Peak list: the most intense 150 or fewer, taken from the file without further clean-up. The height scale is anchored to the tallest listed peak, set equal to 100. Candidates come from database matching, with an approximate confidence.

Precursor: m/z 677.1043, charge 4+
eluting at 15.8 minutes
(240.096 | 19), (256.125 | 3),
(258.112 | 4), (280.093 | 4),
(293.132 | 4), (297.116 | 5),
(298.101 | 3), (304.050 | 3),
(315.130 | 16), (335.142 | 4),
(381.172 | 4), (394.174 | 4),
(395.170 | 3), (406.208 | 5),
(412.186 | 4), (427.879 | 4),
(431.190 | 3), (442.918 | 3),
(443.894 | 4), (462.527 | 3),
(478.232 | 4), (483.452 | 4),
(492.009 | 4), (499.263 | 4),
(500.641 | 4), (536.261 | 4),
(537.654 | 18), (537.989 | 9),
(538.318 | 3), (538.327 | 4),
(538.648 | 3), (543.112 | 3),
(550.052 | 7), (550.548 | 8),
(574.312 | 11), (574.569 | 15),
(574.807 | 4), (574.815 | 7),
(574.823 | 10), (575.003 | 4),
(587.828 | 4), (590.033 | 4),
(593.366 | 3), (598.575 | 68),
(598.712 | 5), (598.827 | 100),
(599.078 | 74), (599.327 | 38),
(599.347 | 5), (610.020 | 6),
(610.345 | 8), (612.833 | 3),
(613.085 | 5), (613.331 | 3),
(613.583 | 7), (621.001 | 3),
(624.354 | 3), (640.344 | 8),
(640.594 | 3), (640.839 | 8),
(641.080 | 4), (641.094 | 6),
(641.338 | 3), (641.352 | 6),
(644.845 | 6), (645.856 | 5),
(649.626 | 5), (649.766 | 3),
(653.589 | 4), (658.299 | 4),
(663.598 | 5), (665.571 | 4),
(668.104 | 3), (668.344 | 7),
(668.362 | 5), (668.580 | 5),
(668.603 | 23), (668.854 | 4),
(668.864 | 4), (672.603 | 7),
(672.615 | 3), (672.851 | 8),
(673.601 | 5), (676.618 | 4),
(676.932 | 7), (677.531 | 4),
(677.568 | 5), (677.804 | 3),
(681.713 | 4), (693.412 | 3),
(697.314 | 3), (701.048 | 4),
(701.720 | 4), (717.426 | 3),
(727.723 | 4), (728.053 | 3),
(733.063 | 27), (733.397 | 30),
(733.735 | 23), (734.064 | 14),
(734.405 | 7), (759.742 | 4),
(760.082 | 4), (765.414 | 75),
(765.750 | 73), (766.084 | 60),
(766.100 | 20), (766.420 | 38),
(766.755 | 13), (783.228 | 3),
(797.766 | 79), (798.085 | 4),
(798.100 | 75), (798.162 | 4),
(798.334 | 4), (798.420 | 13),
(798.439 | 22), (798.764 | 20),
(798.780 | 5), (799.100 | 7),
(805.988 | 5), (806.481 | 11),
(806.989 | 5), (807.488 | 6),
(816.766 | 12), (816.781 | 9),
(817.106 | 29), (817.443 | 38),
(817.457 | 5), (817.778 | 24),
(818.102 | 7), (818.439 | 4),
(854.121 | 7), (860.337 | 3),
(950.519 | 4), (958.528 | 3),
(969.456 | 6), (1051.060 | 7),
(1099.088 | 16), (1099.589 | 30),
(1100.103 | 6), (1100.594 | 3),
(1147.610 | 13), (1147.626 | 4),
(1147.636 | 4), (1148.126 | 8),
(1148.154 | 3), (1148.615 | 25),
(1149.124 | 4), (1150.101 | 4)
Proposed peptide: [+42.0106]-SQGPPPGESSEPEAKVLHTKRLYR [90%]
Calculated mass: 2704.3933 Da
Bond coverage: 8 of 23
Protein match: Nonsense-mediated mRNA decay factor SMG5 (Smg5, Q6ZPY2)
Taxon: Mus musculus
Measured neutral mass: 2704.388 Da
Stretches of unproven order: P6-G7, E8-E11, P12-K15, V16-R24
Interpreted peaks: 593.366 y9^2 | 805.988 y13^2 | 537.654 y13^3 | 681.713 y17^3 | 1099.088 y19^2 | 733.063 y19^3 | 1147.610 y20^2 | 765.414 y20^3 | 797.766 y21^3 | 598.575 y21^4 | 816.766 y22^3 | 612.833 y22^4 | 644.845 y23^4 | 258.112 b2 | 315.130 b3 | 412.186 b4 | 240.096 b2-18 | 297.116 b3-18 | 298.101 b3-17 | 394.174 b4-18 | 672.603 parent-18^4 | 672.851 parent-17^4 | 478.232 int PPPGE | 537.989 y13^3 isotope | 538.318 y13^3 2nd isotope | 538.327 y13^3 2nd isotope | 538.648 y13^3 3rd isotope | 598.827 y21^4 isotope | 599.078 y21^4 2nd isotope | 599.327 y21^4 3rd isotope | 613.085 y22^4 isotope | 613.331 y22^4 2nd isotope | 613.583 y22^4 3rd isotope | 733.397 y19^3 isotope | 733.735 y19^3 2nd isotope | 734.064 y19^3 3rd isotope | 765.750 y20^3 isotope | 766.084 y20^3 2nd isotope | 766.420 y20^3 3rd isotope | 798.100 y21^3 isotope | 817.106 y22^3 isotope | 817.443 y22^3 2nd isotope | 817.778 y22^3 3rd isotope | 1099.589 y19^2 isotope

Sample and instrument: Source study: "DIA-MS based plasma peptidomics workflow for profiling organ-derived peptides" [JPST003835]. Taxonomy: Mus musculus. Conditions of this sample: material: cerebellum; extract: endogenous peptide extract. There was no protease digestion in this experiment. Spectra were acquired on timsTOF HT.